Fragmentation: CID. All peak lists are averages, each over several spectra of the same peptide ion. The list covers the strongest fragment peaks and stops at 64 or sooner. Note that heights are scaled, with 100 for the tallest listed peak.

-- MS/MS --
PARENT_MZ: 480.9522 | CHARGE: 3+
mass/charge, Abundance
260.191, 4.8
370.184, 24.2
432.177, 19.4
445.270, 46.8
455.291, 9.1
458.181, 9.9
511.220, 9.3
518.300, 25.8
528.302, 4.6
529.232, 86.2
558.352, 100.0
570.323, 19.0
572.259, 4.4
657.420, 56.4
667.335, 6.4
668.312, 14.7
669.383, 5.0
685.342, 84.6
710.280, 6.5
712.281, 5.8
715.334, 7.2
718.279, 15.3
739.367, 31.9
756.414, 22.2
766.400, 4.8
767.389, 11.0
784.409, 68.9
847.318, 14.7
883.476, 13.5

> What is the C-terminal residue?
The residue is lysine (K).

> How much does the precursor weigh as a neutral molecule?
The m/z less the proton mass (1.00728), all multiplied by 3, is 1439.835 Da.

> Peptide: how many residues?
13 amino acid residues.

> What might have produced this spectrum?
KVNLDDVVLGQLK [0.99]

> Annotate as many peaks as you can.
mz,ion
260.191,y2+
445.270,y4+
455.291,b4+
458.181,int NLDD
558.352,y5+
657.420,y6+
667.335,b6-H2O+
668.312,b6-NH3+
685.342,b6+
756.414,a7+
766.400,b7-H2O+
767.389,b7-NH3+
784.409,b7+
883.476,b8+

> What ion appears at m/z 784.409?
The signal at m/z 784.409 is annotated b7+: the first 7 residues (KVNLDDV), charge 1+.

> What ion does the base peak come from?
Ion y5+ is the peak at m/z 558.352: the last 5 residues (LGQLK), charge 1+.